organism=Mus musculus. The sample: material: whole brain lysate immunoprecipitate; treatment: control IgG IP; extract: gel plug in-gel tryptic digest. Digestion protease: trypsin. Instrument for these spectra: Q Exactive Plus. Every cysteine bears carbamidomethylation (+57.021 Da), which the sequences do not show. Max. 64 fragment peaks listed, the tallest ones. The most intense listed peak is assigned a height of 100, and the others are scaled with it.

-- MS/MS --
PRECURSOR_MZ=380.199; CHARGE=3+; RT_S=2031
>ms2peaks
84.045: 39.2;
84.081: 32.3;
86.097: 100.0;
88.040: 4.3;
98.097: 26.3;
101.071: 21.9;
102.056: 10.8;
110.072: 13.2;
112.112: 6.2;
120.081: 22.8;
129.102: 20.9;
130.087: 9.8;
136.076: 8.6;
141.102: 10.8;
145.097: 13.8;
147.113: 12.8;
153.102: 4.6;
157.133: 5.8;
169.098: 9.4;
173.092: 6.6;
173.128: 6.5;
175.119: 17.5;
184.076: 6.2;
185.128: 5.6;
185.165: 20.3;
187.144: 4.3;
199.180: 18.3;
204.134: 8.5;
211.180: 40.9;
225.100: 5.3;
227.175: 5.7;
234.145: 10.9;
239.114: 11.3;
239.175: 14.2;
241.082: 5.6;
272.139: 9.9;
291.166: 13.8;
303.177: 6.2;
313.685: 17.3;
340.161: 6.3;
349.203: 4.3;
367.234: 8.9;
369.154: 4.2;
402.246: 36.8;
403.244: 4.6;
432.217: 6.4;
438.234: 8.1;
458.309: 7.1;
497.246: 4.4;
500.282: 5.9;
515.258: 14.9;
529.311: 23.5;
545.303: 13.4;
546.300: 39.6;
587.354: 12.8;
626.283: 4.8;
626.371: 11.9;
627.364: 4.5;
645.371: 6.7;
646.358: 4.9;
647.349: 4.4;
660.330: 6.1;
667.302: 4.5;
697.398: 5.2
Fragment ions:
m/z 147.11: y_1 +K
m/z 234.15: y_2 +S
m/z 515.26: y_5 +GSH
m/z 239.18: b_2 +[Delta:H(2)C(2)]-LV
m/z 367.23: b_3 +Q
m/z 129.10: y_1-18
m/z 130.09: y_1-17
m/z 497.25: y_5-18
m/z 626.28: y_6-17
m/z 112.11: a_1
m/z 211.18: a_2
m/z 369.15: GSHS internal
m/z 84.05: immonium E-18
m/z 84.08: immonium K-17
m/z 86.10: immonium L/I
m/z 101.07: immonium Q
m/z 102.06: immonium E
m/z 110.07: immonium H
ID: [Delta:H(2)C(2)]-LVQEQGSHSK [fair, 65%]
Observed mass: 1137.575 Da